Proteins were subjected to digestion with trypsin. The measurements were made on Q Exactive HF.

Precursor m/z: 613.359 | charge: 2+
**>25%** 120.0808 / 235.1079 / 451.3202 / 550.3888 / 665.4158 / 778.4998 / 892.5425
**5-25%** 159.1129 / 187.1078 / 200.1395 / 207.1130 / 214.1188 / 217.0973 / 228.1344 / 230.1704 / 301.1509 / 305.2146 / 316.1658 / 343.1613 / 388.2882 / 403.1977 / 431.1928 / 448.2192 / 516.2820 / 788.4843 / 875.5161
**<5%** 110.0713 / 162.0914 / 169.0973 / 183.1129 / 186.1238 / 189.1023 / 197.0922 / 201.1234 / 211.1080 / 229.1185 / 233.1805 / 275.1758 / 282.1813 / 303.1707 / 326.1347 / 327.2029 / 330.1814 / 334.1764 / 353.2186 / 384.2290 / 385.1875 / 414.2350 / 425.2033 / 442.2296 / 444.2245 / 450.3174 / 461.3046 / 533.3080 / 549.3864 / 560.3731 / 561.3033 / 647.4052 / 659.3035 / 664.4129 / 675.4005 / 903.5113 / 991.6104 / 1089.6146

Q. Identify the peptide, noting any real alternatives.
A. FSVNLDVK(tmtpro)
Confidence: confident

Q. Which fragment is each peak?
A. 451.3202 y1, 550.3888 y2, 665.4158 y3, 778.4998 y4, 892.5425 y5, 991.6104 y6, 235.1079 b2, 334.1764 b3, 448.2192 b4, 561.3033 b5, 647.4052 y3-H2O, 875.5161 y5-NH3, 217.0973 b2-H2O, 316.1658 b3-H2O, 431.1928 b4-NH3, 659.3035 b6-NH3, 207.1130 a2, 533.3080 a5, 159.1129 SV-CO internal, 169.0973 SV-H2O internal, 186.1238 VN-CO internal, 187.1078 SV internal, 200.1395 NL-CO internal, 201.1234 LD-CO internal, 214.1188 VN internal, 228.1344 NL internal, 229.1185 LD internal, 301.1509 SVN internal, 327.2029 VNL internal, 343.1613 NLD internal, 414.2350 SVNL internal, 442.2296 VNLD internal, 120.0808 imm F, 305.2146 intact tag